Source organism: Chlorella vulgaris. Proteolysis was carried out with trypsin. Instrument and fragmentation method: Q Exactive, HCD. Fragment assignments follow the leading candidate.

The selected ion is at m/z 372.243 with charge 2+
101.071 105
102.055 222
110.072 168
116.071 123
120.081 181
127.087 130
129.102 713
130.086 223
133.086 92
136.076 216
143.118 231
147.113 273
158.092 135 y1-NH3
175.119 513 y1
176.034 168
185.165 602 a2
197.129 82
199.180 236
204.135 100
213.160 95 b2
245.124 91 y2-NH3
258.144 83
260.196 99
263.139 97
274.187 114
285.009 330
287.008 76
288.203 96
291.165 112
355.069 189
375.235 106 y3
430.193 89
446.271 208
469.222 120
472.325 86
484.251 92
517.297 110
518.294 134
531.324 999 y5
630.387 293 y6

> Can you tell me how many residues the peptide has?
Peptide length = 7 residues.

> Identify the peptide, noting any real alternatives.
{"LVGVISR": "probable"}

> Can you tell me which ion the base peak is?
The peak at m/z 531.324 belongs to y5, i.e. the last 5 residues (GVISR), charge 1+.

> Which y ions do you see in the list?
y1, y3, y5 and y6.